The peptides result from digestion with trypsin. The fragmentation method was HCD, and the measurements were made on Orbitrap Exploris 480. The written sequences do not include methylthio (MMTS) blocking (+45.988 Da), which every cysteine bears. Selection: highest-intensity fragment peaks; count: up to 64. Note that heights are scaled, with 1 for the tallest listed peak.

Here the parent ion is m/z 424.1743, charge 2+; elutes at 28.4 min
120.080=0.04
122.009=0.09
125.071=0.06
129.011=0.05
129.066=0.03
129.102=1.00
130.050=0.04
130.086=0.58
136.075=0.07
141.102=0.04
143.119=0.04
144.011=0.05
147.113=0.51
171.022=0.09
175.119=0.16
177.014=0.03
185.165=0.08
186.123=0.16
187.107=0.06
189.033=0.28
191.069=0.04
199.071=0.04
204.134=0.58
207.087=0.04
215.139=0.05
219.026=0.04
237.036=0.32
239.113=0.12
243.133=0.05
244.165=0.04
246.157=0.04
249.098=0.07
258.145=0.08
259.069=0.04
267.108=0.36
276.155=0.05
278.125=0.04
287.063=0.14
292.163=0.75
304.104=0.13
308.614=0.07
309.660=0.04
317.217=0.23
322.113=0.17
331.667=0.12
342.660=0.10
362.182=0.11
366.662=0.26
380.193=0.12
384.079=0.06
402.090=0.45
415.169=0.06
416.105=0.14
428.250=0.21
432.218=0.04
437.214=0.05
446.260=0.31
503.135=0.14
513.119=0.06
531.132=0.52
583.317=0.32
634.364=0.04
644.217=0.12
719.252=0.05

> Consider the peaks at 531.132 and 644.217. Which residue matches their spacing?
A gap of 113.085 fits leucine or isoleucine (L/I), residue mass 113.084.

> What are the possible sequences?
* DCHELGK [very high, 99%]

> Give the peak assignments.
{"129.102": "y1-H2O", "130.086": "y1-NH3", "147.113": "y1", "186.123": "y2-H2O", "187.107": "y2-NH3", "204.134": "y2", "215.139": "int EL-CO", "237.036": "a2", "239.113": "int HE-CO", "243.133": "int EL", "249.098": "int HE-H2O", "259.069": "int CH-CO", "267.108": "int HE", "287.063": "int CH", "292.163": "y5++", "317.217": "y3", "362.182": "int HEL-H2O", "366.662": "y6++", "380.193": "int HEL", "384.079": "b3-H2O", "402.090": "b3", "415.169": "p-H2O++", "416.105": "int CHE", "428.250": "y4-H2O", "437.214": "int HELG", "446.260": "y4", "503.135": "a4", "513.119": "b4-H2O", "531.132": "b4", "583.317": "y5", "644.217": "b5"}

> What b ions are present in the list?
b3, b4 and b5.